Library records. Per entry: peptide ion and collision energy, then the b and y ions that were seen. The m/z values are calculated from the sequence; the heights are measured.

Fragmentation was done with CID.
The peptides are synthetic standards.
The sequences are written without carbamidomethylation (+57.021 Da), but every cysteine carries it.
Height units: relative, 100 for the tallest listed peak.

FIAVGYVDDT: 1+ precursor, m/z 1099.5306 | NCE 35
332.1969	6	b3
431.2653	10	b4
449.1878	4	y4
488.2867	8	b5
612.2512	13	y5
651.3501	100	b6
669.2726	40	y6
750.4185	95	b7
768.3410	81	y7
839.3781	82	y8
865.4454	45	b8
952.4622	5	y9
980.4724	100	b9

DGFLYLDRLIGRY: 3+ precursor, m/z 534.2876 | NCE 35
173.0557	2	b2
254.6475	4	y4++
311.1896	2	y5++
320.1241	35	b3
389.2401	5	y6++
395.2037	30	y3
433.2082	21	b4
446.7536	18	y7++
490.7455	27	b8++
503.2956	40	y8++
508.2878	29	y4
547.2875	14	b9++
584.8273	100	y9++
596.2715	10	b5
603.8295	10	b10++
621.3719	13	y5
632.3402	3	b11++
641.3693	87	y10++
709.3555	5	b6
710.3908	4	b12++
714.9036	28	y11++
743.4142	3	y12++
980.4836	5	b8
1093.5676	4	b9

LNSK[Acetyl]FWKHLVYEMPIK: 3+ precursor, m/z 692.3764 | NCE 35
228.1343	5	b2
243.1396	1	b4++
260.1969	2	y2
315.1663	3	b3
357.2496	9	y3
473.7609	1	b7++
485.2718	5	b4
488.2901	20	y4
496.7779	1	y8++
542.2903	14	b8++
565.3074	24	y9++
598.8324	35	b9++
617.3327	36	y5
629.3549	7	y10++
632.3402	5	b5
648.3666	50	b10++
722.3945	9	y11++
729.8983	8	b11++
780.3961	58	y6
794.4196	29	b12++
795.9287	29	y12++
818.4196	4	b6
859.9398	25	b13++
879.4645	60	y7
880.9814	43	y13++
908.4662	4	b14++
924.4975	100	y14++
946.5145	4	b7
965.0082	17	b15++
981.5189	25	y15++
992.5485	22	y8
1083.5735	1	b8
1129.6074	6	y9
1196.6575	2	b9

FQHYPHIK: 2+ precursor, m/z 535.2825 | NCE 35
260.1969	7	y2
276.1343	21	b2
397.7190	100	y6++
405.6877	8	b6++
413.1932	27	b3
461.7483	17	y7++
494.3085	51	y4
576.2565	22	b4
657.3719	39	y5
794.4308	87	y6
810.3682	12	b6
923.4523	17	b7

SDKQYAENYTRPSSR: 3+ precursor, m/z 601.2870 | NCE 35
331.1612	4	b3
433.7276	2	y7++
446.2358	6	y4
459.2198	13	b4
490.7491	27	y8++
555.2703	8	y9++
590.7889	11	y10++
622.2831	3	b5
672.3206	100	y11++
678.8126	3	b11++
693.3203	1	b6
727.3389	40	b12++
736.3499	65	y12++
800.3973	12	y13++
814.3710	1	b14++
822.3629	2	b7

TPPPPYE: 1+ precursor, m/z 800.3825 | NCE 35
408.1765	7	y3
505.2293	12	y4
602.2820	100	y5
653.3293	1	b6
699.3348	3	y6

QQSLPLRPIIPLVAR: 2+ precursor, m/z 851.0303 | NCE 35
246.1561	2	y2
344.1565	6	b3
345.2245	3	y3
412.2429	5	b7++
457.2405	5	b4
460.7693	3	b8++
517.8453	3	y9++
555.3613	32	y5
573.8533	3	b10++
574.3873	3	y10++
622.3797	34	b11++
667.3774	3	b6
668.4454	11	y6
678.9218	3	b12++
679.4557	20	y12++
722.9717	6	y13++
728.4559	5	b13++
763.9745	5	b14++
781.5294	5	y7
787.0010	15	y14++
823.4785	37	b7
878.5822	100	y8
920.5312	3	b8
1033.6152	9	b9
1034.6833	6	y9
1146.6993	55	b10
1147.7673	26	y10
1244.8202	6	y11
1356.8362	12	b12
1357.9042	9	y12
1444.9363	2	y13
1455.9045	9	b13
1526.9417	38	b14
1572.9948	3	y14

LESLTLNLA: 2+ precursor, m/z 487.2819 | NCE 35
203.1390	6	y2
243.1339	6	b2
317.1819	30	y3
330.1660	1	b3
430.2660	14	y4
443.2500	100	b4
531.3137	13	y5
544.2977	13	b5
657.3818	47	b6
731.4298	2	y7
771.4247	15	b7
884.5088	9	b8

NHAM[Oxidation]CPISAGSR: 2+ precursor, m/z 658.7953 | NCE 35
252.1091	45	b2
262.1510	5	y2
319.1725	13	y3
323.1462	27	b3
390.2096	9	y4
424.2082	1	y8++
464.1942	3	b8++
470.1816	19	b4
477.2416	29	y5
499.7128	3	b9++
528.2235	8	b10++
533.2444	23	y10++
571.7395	28	b11++
590.3256	5	y6
601.7739	76	y11++
630.2123	20	b5
687.3784	51	y7
727.2650	1	b6
840.3491	19	b7
847.4091	48	y8
927.3812	4	b8
994.4445	56	y9
998.4183	12	b9
1055.4397	20	b10
1065.4816	100	y10
1142.4717	3	b11

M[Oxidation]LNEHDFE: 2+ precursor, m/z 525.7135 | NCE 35
261.1267	27	b2
295.1288	27	y2
375.1697	12	b3
378.6527	20	b6++
395.6537	5	y6++
410.1558	5	y3
452.1869	55	b7++
504.2122	10	b4
547.2147	10	y4
641.2712	10	b5
676.2573	15	y5
756.2981	48	b6
790.3002	83	y6
903.3843	100	y7

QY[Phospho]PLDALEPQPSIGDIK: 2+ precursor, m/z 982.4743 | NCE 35
372.0955	3	b2
429.2400	3	y8++
432.2453	5	y4
598.8297	2	y11++
634.3483	1	y12++
691.8618	2	y13++
697.2593	2	b5
729.4141	20	y7
768.2964	3	b6
796.9302	9	y15++
857.4727	3	y8
881.3804	10	b7
918.4449	7	y16++
954.5255	100	y9
1010.4230	18	b8
1083.5681	21	y10
1196.6521	8	y11
1235.5344	5	b10
1267.6892	12	y12
1382.7162	5	y13
1532.7032	2	b13
1592.8530	11	y15
1704.7517	4	b15
1817.8357	2	b16

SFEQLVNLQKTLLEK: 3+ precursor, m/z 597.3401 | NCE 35
235.1077	12	b2
276.1554	4	y2
364.1503	4	b3
366.2367	1	y6++
389.2395	5	y3
430.2660	3	y7++
486.8080	12	y8++
492.2089	5	b4
502.3235	6	y4
543.8295	39	y9++
603.3712	5	y5
605.2930	5	b5
644.8484	3	b11++
649.9058	12	y11++
701.3904	3	b12++
704.3614	14	b6
713.9351	17	y12++
731.4662	3	y6
757.9325	3	b13++
778.4564	100	y13++
818.4043	4	b7
822.4538	3	b14++
851.9905	3	y14++
931.4883	1	b8
1086.6517	2	y9